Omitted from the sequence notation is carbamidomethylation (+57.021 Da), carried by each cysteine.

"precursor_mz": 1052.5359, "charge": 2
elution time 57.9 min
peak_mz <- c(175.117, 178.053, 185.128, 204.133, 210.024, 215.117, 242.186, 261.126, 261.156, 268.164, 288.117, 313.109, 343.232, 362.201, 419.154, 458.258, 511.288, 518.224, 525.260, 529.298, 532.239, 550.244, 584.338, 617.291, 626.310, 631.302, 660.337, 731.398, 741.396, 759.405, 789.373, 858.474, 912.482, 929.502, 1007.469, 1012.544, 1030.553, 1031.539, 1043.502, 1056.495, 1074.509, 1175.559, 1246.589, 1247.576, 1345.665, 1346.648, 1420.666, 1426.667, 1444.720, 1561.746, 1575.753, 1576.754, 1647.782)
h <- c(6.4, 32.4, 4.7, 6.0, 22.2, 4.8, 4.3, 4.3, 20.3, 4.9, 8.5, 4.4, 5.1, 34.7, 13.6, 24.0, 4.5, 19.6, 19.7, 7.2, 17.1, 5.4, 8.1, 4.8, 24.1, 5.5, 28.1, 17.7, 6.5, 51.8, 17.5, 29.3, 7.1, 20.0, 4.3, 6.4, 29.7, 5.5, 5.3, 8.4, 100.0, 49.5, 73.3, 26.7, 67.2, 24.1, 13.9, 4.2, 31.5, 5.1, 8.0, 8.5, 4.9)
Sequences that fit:
- KLTDAMVVVSPSSYTYTGGK 99%
Mods: none; Calculated mass: 2103.0558 Da; Error: +0.7 ppm; Intensity explained: 49%; Observed mass: 2103.057 Da; Order not fixed by the main ion series: K1-L2, V9-S13, G19-K20
Matched peaks:
204.133	y2
261.156	y3
362.201	y4
525.260	y5
626.310	y6
789.373	y7
1246.589	y12
1345.665	y13
1444.720	y14
1575.753	y15
242.186	b2
343.232	b3
458.258	b4
529.298	b5
660.337	b6
759.405	b7
858.474	b8
511.288	b5-H2O
741.396	b7-H2O
288.117	int(TDA)
1576.754	y15 isotope

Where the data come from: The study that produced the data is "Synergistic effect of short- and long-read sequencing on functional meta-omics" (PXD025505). Recorded for this sample: organism: human gut metagenome; material: feces; clinical group: healthy; extract: protein fraction from sequential DNA/RNA/protein extraction, in-gel tryptic digest. Enzyme: trypsin. Analysis was carried out on Q Exactive HF.